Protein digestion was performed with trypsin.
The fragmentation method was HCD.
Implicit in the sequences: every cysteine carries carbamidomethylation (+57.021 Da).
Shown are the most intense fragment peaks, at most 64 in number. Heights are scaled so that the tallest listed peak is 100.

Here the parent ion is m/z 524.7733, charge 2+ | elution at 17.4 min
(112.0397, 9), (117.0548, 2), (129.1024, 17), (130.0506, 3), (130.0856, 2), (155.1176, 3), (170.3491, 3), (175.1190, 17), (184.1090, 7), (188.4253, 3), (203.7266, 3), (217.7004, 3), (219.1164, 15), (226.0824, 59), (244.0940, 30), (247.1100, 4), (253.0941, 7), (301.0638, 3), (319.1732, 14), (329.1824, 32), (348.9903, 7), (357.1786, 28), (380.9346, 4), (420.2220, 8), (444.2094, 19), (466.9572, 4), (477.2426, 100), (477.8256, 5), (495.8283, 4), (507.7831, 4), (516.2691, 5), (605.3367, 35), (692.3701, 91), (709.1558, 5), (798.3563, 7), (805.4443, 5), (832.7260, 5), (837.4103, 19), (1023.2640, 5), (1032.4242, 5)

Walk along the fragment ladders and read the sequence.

The precursor ion at m/z 524.7733 carries charge 2+, so its neutral mass is 1047.532 Da.

y series (read from the C-terminus; start 19.018, water plus a proton):
y1 175.1190: +156.1012 = R
y3 319.1732: +144.0542 = possibly G + S
y4 420.2220: +101.0488 = T
y5 477.2426: +57.0206 = G
y6 605.3367: +128.0941 = K
y7 692.3701: +87.0334 = S
y8 805.4443: +113.0742 = L/I
From the end of the y ladder to the whole peptide (MH+): 243.10 = possibly D + Q, or E + N, or G + W

Here is the b series, read from the N-terminus and starting from a proton (1.007):
b1 130.0506: +129.0433 = maybe E
b2 244.0940: +114.0434 = N
b3 357.1786: +113.0846 = L/I
b4 444.2094: +87.0308 = S

Putting the steps together: (129.0433 Da)NLSKGT(144.0542 Da)R. This is not a full sequence. L = Leu or Ile.

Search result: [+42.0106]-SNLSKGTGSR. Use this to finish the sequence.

129.0433 Da is [+42.0106]-S, whose residues add up to 129.043.
144.0542 Da is GS, whose residues add up to 144.053.
Total: 1047.531 Da calculated, 1047.532 Da from the precursor.

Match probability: 0.99
Peak identities: {"y1": 175.1190, "y3": 319.1732, "y4": 420.2220, "y5": 477.2426, "y6": 605.3367, "y7": 692.3701, "y8": 805.4443, "b1": 130.0506, "b2": 244.0940, "b3": 357.1786, "b4": 444.2094, "b2-18": 226.0824, "a3": 329.1824}